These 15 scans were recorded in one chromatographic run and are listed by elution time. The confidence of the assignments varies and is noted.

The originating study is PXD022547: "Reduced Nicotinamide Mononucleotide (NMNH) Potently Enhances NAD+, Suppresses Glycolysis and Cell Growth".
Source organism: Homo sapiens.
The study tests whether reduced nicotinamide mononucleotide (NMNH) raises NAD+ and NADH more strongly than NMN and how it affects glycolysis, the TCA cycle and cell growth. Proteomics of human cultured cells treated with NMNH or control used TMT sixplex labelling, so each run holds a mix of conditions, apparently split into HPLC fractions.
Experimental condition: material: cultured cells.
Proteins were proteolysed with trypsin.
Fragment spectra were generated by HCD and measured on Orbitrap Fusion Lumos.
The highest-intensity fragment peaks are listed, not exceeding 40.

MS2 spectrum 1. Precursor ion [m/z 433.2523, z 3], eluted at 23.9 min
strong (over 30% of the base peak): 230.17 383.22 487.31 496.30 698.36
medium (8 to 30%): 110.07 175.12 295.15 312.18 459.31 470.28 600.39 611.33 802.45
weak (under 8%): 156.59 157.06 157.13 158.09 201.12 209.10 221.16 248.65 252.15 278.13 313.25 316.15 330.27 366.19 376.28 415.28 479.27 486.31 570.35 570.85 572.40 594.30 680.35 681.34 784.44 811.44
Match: no confident match

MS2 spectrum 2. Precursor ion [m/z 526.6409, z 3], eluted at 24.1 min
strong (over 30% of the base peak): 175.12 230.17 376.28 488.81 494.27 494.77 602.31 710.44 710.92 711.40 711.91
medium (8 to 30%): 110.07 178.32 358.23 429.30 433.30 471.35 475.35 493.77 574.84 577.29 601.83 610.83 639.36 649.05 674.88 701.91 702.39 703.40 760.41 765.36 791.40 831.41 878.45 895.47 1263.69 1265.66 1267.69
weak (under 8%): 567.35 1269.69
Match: (tmt)-AEGDAK(tmt)GDK(tmt), probability 75%
Marked peaks: 376.28 (y1) | 488.81 (y5(2+)) | 574.84 (y7(2+)) | 639.36 (y8(2+)) | 601.83 (b8(2+)) | 230.17 (intact tag)

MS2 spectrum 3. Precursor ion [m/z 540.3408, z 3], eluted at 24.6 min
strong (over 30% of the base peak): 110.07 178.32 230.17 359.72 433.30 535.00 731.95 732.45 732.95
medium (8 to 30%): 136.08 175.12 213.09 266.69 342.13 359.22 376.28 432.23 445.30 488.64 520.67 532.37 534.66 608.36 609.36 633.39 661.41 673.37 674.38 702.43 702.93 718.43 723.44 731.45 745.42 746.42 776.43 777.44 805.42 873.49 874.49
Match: no peptide assigned

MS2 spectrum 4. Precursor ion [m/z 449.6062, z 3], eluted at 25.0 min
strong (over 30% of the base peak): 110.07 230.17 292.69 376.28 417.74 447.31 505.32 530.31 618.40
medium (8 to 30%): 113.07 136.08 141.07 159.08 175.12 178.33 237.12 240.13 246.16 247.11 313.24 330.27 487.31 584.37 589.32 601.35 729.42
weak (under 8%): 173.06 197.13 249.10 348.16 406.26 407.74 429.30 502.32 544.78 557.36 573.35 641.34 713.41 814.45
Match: (tmt)-TQAVVNEK(tmt), probability 35%
Marked peaks: 376.28 (y1) | 505.32 (y2) | 530.31 (b3) | 487.31 (y2-18) | 601.35 (y3-18) | 502.32 (a3) | 230.17 (intact tag)

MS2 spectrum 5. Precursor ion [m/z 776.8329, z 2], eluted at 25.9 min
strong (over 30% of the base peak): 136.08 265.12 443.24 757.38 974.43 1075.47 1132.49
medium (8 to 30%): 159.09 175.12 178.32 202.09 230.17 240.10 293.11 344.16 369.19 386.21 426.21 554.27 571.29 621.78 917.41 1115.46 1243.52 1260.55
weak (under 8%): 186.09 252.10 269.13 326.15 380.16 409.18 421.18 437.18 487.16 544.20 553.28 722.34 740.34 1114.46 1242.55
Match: no reliable match

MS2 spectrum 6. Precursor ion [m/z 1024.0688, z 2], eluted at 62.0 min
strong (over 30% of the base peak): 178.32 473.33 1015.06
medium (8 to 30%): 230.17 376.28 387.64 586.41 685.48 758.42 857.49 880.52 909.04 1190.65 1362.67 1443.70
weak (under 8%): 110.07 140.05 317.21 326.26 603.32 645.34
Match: unknown

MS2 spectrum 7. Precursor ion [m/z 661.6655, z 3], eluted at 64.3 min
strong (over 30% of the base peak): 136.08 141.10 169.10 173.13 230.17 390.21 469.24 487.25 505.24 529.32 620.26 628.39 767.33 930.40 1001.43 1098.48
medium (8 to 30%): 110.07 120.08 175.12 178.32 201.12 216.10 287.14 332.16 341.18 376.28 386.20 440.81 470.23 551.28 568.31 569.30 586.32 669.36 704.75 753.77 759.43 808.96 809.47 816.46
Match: no confident match

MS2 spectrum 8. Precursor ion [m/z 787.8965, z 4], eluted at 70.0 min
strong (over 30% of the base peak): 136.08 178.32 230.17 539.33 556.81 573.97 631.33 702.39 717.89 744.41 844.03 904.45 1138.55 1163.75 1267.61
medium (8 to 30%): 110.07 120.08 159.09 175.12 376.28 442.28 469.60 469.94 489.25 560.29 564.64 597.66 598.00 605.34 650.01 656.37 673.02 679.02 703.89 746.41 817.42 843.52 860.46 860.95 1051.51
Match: unidentified

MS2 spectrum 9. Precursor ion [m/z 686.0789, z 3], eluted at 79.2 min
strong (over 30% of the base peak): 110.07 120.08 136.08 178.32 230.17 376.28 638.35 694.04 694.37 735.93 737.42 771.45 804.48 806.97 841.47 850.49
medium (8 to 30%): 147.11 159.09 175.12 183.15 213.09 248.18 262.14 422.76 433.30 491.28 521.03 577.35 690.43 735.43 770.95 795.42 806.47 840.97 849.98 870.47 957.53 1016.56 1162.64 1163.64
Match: no peptide assigned

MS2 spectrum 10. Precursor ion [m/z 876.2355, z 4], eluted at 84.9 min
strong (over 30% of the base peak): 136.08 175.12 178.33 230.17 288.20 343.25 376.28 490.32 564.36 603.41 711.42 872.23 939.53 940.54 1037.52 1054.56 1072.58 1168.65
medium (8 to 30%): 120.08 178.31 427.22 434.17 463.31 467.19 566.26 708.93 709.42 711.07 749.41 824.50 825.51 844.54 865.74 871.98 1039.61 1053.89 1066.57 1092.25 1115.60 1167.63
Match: (tmt)-LFILQGPEEDREAESELTVTQLK(tmt)ELR, probability 90%
From protein: Kanadaptin (SLC4A1AP, Q9BWU0)
Taxon: Homo sapiens
Marked peaks: 175.12 (y1) | 288.20 (y2) | 711.07 (y16(3+)) | 749.41 (y17(3+)) | 1053.89 (y25(3+)) | 343.25 (b1) | 490.32 (b2) | 603.41 (b3) | 844.54 (b5) | 871.98 (prec-17(4+)) | 120.08 (imm(F)) | 230.17 (intact tag) | 872.23 (prec-17(4+) 13C)

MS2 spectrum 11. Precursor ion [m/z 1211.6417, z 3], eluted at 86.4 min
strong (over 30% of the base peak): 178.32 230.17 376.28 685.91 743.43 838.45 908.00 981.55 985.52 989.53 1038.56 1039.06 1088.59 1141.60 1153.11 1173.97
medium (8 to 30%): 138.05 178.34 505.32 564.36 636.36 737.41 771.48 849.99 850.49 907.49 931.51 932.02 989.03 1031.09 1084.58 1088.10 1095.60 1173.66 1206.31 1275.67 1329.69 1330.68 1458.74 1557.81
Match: not identified

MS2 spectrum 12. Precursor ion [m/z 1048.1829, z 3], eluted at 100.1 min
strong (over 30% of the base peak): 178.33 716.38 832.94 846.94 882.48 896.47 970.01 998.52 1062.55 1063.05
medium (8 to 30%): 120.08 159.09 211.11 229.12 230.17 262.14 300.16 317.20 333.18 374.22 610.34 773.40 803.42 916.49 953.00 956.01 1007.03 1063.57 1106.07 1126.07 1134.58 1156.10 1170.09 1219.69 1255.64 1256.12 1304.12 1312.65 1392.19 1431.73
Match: unknown

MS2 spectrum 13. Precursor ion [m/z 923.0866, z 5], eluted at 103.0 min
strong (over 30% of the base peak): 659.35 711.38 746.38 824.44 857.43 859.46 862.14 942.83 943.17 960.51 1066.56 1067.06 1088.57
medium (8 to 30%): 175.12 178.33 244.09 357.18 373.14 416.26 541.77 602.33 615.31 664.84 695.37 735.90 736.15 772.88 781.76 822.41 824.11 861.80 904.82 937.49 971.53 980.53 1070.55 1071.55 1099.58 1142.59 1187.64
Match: no reliable match

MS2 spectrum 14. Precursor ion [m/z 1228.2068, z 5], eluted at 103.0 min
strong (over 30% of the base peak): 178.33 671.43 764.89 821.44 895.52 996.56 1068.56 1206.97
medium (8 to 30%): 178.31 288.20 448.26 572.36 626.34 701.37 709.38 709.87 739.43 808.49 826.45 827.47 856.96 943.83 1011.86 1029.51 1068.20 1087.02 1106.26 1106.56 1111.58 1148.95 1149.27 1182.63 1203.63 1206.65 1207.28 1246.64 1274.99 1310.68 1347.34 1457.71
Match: none found

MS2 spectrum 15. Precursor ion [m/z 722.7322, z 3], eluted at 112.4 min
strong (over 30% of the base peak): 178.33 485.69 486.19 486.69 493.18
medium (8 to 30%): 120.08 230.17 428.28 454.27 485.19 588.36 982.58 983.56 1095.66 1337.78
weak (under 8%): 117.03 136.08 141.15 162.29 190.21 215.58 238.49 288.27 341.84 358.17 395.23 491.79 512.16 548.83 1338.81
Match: none found